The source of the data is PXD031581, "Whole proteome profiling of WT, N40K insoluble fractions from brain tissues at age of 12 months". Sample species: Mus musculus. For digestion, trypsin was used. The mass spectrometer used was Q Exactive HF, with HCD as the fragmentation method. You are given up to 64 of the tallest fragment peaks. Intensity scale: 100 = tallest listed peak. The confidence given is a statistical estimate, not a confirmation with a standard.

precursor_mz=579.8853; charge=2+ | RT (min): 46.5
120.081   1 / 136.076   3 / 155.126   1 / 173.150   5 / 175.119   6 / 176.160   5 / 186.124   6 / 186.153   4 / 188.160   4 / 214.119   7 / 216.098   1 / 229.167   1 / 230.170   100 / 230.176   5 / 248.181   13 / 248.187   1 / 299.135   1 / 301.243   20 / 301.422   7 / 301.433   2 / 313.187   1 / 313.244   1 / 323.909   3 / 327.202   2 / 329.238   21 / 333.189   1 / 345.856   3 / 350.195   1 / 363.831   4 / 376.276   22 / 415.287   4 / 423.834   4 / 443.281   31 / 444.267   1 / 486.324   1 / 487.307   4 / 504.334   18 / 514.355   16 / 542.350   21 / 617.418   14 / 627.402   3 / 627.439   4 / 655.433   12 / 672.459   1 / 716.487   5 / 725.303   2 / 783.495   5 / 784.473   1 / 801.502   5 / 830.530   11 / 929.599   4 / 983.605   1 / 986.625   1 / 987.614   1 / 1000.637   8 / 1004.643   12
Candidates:
1) (tmt)-VAAALQK(tmt) (prob. 75%)
Precursor neutral mass: 1157.756 Da
Identified fragments:
120.081   1 ? / 136.076   3 ? / 155.126   1 ? / 173.150   5 ? / 175.119   6 ? / 176.160   5 ? / 186.124   6 ? / 186.153   4 ? / 188.160   4 ? / 214.119   7 int. AAA / 216.098   1 ? / 229.167   1 ? / 230.170   100 intact tag / 230.176   5 ? / 248.181   13 ? / 248.187   1 ? / 299.135   1 ? / 301.243   20 a1 / 301.422   7 ? / 301.433   2 ? / 313.187   1 int. ALQ / 313.244   1 ? / 323.909   3 ? / 327.202   2 int. AAAL / 329.238   21 b1 / 333.189   1 ? / 345.856   3 ? / 350.195   1 ? / 363.831   4 ? / 376.276   22 y1 / 415.287   4 ? / 423.834   4 ? / 443.281   31 ? / 444.267   1 ? / 486.324   1 y2-H2O / 487.307   4 y2-NH3 / 504.334   18 y2 / 514.355   16 a4 / 542.350   21 b4 / 617.418   14 y3 / 627.402   3 ? / 627.439   4 a5 / 655.433   12 b5 / 672.459   1 ? / 716.487   5 ? / 725.303   2 ? / 783.495   5 b6 / 784.473   1 ? / 801.502   5 ? / 830.530   11 y6 / 929.599   4 ? / 983.605   1 ? / 986.625   1 ? / 987.614   1 ? / 1000.637   8 ? / 1004.643   12 ?